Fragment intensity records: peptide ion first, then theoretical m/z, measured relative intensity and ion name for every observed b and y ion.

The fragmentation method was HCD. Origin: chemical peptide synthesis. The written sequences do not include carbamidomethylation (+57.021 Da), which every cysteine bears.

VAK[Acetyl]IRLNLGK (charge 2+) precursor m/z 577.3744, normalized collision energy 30
147.113  45 (y1+), 171.113  25 (b2+), 204.134  73 (y2+), 317.218  24 (y3+), 341.218  56 (b3+)
419.269  15 (b7++), 431.261  8 (y4+), 454.302  2 (b4+), 475.811  9 (b8++), 492.322  62 (y8++)
504.322  4 (b9++), 527.840  100 (y9++), 544.345  13 (y5+), 610.404  16 (b5+), 700.446  34 (y6+)
723.488  11 (b6+), 813.531  52 (y7+), 837.531  56 (b7+), 950.615  69 (b8+), 983.636  52 (y8+)
1007.636  69 (b9+), 1054.673  20 (y9+)

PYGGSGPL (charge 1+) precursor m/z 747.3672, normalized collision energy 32
229.155  100 (y2+), 261.123  25 (b2+), 286.176  39 (y3+), 318.145  25 (b3+), 373.208  10 (y4+)
375.166  28 (b4+), 430.230  8 (y5+), 462.198  23 (b5+), 487.251  23 (y6+), 519.220  15 (b6+)
616.273  7 (b7+), 650.314  13 (y7+)

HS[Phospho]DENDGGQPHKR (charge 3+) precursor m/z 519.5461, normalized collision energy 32
175.119  22 (y1+), 269.166  40 (y4++), 303.214  11 (y2+), 305.065  5 (b2+), 389.606  8 (b6++)
390.217  29 (y7++), 418.116  9 (b7++), 420.091  5 (b3+), 440.273  11 (y3+), 504.752  4 (y9++)
537.326  100 (y4+), 549.134  8 (b4+), 569.273  6 (y10++), 663.177  10 (b5+), 665.384  4 (y5+)
722.406  5 (y6+), 778.204  13 (b6+), 779.427  8 (y7+), 835.225  5 (b7+), 892.247  14 (b8+)
1020.305  8 (b9+)

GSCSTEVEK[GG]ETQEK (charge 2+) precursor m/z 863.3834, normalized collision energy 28
145.061  3 (b2+), 147.113  10 (y1+), 276.155  16 (y2+), 305.091  13 (b3+), 392.123  6 (b4+)
404.214  10 (y3+), 493.171  5 (b5+), 505.262  32 (y4+), 622.214  12 (b6+), 634.304  31 (y5+)
667.825  8 (y10++), 711.341  11 (y11++), 721.282  13 (b7+), 791.357  35 (y12++), 834.873  18 (y13++)
850.325  12 (b8+), 876.442  47 (y6+), 1005.485  100 (y7+), 1092.463  12 (b9+), 1104.553  69 (y8+)
1221.505  10 (b10+), 1233.596  53 (y9+), 1322.553  7 (b11+), 1334.643  37 (y10+), 1421.675  30 (y11+)
1450.611  5 (b12+), 1579.654  4 (b13+)

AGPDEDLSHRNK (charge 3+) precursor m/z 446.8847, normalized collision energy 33
129.066  15 (b2+), 147.113  3 (y1+), 261.156  4 (y2+), 277.662  6 (y4++), 321.178  7 (y5++)
377.720  21 (y6++), 417.257  10 (y3+), 435.233  13 (y7++), 499.754  32 (y8++), 539.749  4 (b10++)
554.316  14 (y4+), 557.268  100 (y9++), 605.794  35 (y10++), 634.305  28 (y11++), 641.348  25 (y5+)
754.432  11 (y6+), 869.459  10 (y7+), 998.501  5 (y8+), 1113.528  6 (y9+)

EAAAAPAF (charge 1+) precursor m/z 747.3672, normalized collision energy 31
166.086  3 (y1+), 201.087  8 (b2+), 237.123  9 (y2+), 272.124  32 (b3+), 334.176  100 (y3+)
343.161  29 (b4+), 405.213  14 (y4+), 414.198  7 (b5+), 511.251  3 (b6+)

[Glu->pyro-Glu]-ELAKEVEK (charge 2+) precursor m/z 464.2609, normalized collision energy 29
147.113  100 (y1+), 225.123  6 (b2+), 276.155  30 (y2+), 277.153  4 (b5++), 296.160  4 (b3+)
316.684  17 (y5++), 352.203  41 (y6++), 375.224  29 (y3+), 408.745  4 (y7++), 424.255  10 (b4+)
504.266  51 (y4+), 553.298  42 (b5+), 632.361  21 (y5+), 652.366  48 (b6+), 703.398  15 (y6+)
781.409  39 (b7+)

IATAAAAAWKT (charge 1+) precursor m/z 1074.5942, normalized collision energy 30
185.128  5 (b2+), 248.160  33 (y2+), 286.176  12 (b3+), 357.213  15 (b4+), 428.250  34 (b5+)
434.240  28 (y3+), 499.287  65 (b6+), 505.277  33 (y4+), 570.325  100 (b7+), 576.314  39 (y5+)
641.362  72 (b8+), 647.351  23 (y6+), 718.388  19 (y7+), 789.425  9 (y8+), 827.441  30 (b9+)
890.473  7 (y9+), 955.536  7 (b10+)

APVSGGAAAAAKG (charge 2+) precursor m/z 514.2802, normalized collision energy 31
169.097  56 (b2+), 204.134  17 (y2+), 268.166  22 (b3+), 275.171  10 (y3+), 337.185  7 (y9++)
346.208  7 (y4+), 355.198  20 (b4+), 412.219  3 (b5+), 417.246  5 (y5+), 430.235  5 (y11++)
469.241  4 (b6+), 478.762  91 (y12++), 488.283  5 (y6+), 540.278  5 (b7+), 559.320  5 (y7+)
611.315  7 (b8+), 616.341  9 (y8+), 673.363  51 (y9+), 682.352  10 (b9+), 753.389  22 (b10+)
760.395  100 (y10+), 824.426  21 (b11+), 859.463  49 (y11+), 956.516  4 (y12+)

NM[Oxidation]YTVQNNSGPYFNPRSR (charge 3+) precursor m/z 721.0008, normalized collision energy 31
175.119  7 (y1+), 258.156  1 (y4++), 262.086  52 (b2+), 262.151  2 (y2+), 315.178  3 (y5++)
388.712  1 (y6++), 418.252  1 (y3+), 425.149  8 (b3+), 515.305  1 (y4+), 518.770  5 (y8++)
526.197  4 (b4+), 547.281  9 (y9++), 590.797  11 (y10++), 647.818  14 (y11++), 704.839  36 (y12++)
768.869  67 (y13++), 776.416  3 (y6+), 818.403  51 (y14++), 868.927  77 (y15++), 939.480  4 (y7+)
950.458  100 (y16++), 1023.976  14 (y17++), 1036.532  1 (y8+), 1093.554  3 (y9+)

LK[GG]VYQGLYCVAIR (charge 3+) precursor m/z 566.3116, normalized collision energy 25
175.119  7 (y1+), 288.203  6 (y2+), 309.673  9 (y5++), 356.229  5 (b2+), 359.240  22 (y3+)
373.713  3 (b5++), 391.205  28 (y6++), 402.224  12 (b6++), 447.747  1 (y7++), 455.298  5 (b3+)
458.309  32 (y4+), 458.766  8 (b7++), 540.287  6 (y9++), 618.339  100 (y5+), 620.313  6 (b9++)
705.366  2 (b11++), 746.420  8 (b5+), 781.403  96 (y6+), 792.422  4 (y12++), 803.441  61 (b6+)
894.487  5 (y7+), 916.525  40 (b7+), 951.508  15 (y8+), 1079.588  10 (b8+)

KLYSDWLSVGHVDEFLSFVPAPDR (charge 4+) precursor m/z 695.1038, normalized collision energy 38
175.119  24 (y1+), 194.103  1 (y3++), 242.186  3 (b2+), 278.148  17 (y5++), 290.146  1 (y2+)
387.199  18 (y3+), 405.250  2 (b3+), 458.236  9 (y4+), 492.282  1 (b4+), 555.289  100 (y5+)
607.309  4 (b5+), 643.830  5 (b11++), 654.357  4 (y6+), 693.364  2 (b12++), 750.878  9 (b13++)
793.388  3 (b6+), 815.399  13 (b14++), 843.418  1 (y15++), 888.457  5 (y8+), 888.933  7 (b15++)
906.472  2 (b7+), 945.475  2 (b16++), 993.504  2 (b8+), 1149.594  2 (b10+)

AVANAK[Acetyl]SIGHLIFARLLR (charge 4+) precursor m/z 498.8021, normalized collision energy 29
171.113  33 (b2+), 175.119  4 (y1+), 242.150  8 (b3+), 356.193  6 (b4+), 427.230  4 (b5+)
436.947  1 (y11+++), 465.958  6 (y12+++), 501.335  4 (y8++), 522.659  15 (y13+++), 546.339  30 (y14+++)
569.864  8 (y9++), 584.353  25 (y15+++), 598.375  34 (y10++), 608.032  50 (y16+++), 641.055  1 (y17+++)
654.917  24 (y11++), 698.433  100 (y12++), 783.486  36 (y13++), 819.004  35 (y14++), 876.026  3 (y15++)